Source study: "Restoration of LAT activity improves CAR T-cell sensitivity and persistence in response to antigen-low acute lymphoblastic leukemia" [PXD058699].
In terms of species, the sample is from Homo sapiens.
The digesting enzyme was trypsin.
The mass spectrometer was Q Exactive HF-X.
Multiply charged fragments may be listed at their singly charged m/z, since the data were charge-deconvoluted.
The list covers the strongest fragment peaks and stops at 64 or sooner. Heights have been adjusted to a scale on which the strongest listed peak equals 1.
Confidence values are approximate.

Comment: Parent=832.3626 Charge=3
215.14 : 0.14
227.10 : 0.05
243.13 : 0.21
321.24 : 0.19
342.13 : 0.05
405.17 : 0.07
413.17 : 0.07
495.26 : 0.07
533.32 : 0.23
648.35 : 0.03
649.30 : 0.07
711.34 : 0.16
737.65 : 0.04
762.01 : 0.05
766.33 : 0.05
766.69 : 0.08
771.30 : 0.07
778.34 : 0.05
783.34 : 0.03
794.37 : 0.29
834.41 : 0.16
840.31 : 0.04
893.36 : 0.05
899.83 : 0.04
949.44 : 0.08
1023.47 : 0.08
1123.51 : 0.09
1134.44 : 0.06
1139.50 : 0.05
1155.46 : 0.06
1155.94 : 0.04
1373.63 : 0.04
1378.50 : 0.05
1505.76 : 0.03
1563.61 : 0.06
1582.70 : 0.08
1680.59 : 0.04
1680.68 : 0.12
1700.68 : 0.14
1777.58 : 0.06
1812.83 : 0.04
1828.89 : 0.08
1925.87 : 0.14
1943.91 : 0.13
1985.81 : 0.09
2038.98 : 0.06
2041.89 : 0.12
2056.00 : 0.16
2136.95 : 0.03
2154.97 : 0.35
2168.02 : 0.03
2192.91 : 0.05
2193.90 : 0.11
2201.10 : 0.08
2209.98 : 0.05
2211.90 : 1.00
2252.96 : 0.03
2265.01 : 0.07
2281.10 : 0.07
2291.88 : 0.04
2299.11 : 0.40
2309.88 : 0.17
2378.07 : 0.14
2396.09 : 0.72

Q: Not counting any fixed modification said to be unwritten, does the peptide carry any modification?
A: Yes, specifically a SILAC label on K6, phosphorylation on S8, a SILAC label on K13, phosphorylation on T14 and a heavy SILAC label on R20.

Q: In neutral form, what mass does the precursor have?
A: 2494.066 Da, calculated as (m/z − 1.00728) × 3.

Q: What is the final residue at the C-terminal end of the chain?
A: That is arginine (R).

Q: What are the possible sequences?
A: {"IEIDNK[Label:2H(4)]VS[Phospho]DEEDK[Label:2H(4)]T[Phospho]SEGQER[Label:13C(6)]": 0.90, "IEIDNK[Label:2H(4)]VS[Phospho]DEEDK[Label:2H(4)]TS[Phospho]EGQER[Label:13C(6)]": 0.05}

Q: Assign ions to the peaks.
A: y4 495.26, y6 711.34, y9 1139.50, y13^2+ 840.31, y18 2252.96, b2 243.13, y7-98 794.37, y14-98 1680.68, y15-98 1812.83, y17-98 2041.89, y18-98 2154.97, b12-98 1373.63, b13-98 1505.76, a2 215.14

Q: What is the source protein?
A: Centromere protein C (CENPC, Q03188), residues 218 to 237.

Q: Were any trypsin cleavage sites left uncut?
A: Missed sites: 0.